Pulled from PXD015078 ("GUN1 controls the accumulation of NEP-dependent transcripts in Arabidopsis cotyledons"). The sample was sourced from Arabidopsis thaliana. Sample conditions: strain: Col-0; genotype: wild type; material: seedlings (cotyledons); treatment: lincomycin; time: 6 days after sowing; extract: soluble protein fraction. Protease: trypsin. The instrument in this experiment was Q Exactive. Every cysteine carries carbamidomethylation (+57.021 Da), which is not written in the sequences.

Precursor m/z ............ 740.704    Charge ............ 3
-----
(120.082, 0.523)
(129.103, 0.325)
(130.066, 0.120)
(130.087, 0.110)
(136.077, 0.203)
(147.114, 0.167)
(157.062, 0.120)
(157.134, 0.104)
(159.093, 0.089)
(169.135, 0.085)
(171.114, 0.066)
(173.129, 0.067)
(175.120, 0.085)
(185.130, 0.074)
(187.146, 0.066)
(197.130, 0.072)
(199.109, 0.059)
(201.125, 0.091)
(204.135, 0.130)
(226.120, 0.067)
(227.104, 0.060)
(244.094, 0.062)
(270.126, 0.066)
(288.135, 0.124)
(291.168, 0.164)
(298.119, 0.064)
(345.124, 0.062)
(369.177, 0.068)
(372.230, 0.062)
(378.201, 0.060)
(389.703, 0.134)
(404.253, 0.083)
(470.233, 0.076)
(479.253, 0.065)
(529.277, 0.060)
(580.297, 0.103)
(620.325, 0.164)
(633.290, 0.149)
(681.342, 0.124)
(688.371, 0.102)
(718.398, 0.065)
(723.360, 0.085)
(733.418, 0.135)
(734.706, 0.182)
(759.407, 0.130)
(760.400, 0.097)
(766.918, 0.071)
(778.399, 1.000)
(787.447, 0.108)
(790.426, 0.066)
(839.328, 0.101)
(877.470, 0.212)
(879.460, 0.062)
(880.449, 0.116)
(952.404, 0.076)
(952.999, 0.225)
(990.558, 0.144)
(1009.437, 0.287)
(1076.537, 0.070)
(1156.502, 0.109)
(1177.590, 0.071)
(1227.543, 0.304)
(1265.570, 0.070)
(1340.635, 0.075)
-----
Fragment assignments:
147.11: y1
204.14: y2
291.17: y3
404.25: y4
620.33: y6
733.42: y7
787.45: y13^2
953.00: y16^2
129.10: y1-18
130.09: y1-17
298.12: b2-18
288.14: a2
734.71: prec-18^3
529.28: int(EDKR)
159.09: imm(W)
Leading candidate: EWSEDKRQEWLLSELSGK
Conf.: high
Modifications: none; Formula: C98H150N26O33; Theoretical neutral mass: 2219.0859 Da; Matched intensity: 26%; Measured neutral mass: 2219.090 Da; Order taken from the database: E1-W2, S3-D5, K6-L11, S13-E14